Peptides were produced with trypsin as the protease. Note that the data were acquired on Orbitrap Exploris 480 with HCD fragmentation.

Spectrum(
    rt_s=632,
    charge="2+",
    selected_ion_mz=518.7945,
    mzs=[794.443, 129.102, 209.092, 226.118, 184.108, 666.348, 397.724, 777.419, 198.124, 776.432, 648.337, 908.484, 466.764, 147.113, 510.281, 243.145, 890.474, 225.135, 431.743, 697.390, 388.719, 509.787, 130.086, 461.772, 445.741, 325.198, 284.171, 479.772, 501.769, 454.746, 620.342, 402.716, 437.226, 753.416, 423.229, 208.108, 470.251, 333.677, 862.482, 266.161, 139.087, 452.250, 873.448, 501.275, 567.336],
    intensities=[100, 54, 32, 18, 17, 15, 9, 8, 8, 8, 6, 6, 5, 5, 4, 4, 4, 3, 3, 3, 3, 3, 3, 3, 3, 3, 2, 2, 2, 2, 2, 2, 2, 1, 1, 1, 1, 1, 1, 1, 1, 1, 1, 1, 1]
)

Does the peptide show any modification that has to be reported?
Modifications to report: none.

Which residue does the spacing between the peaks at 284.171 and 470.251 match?
They sit 186.080 apart, and that matches tryptophan (W) (residue mass 186.079).

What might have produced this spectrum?
NKPARWHK
Match confidence: 99%
Alternatives: none in contention

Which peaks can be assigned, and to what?
794.443 [y6] | 129.102 [y1-H2O] | 226.118 [b2-NH3] | 397.724 [y6^2] | 777.419 [y6-NH3] | 648.337 [int. PARWH] | 147.113 [y1] | 510.281 [p-NH3^2] | 243.145 [b2] | 890.474 [b7] | 225.135 [b2-H2O] | 697.390 [y5] | 509.787 [p-H2O^2] | 130.086 [y1-NH3] | 461.772 [y7^2] | 445.741 [b7^2] | 325.198 [int. PAR] | 284.171 [y2] | 437.226 [b7-NH3^2] | 753.416 [b6] | 470.251 [y3] | 862.482 [a7] | 266.161 [y2-H2O] | 873.448 [b7-NH3] | 567.336 [b5]

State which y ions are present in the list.
y1, y2, y3, y5, y6 and y7.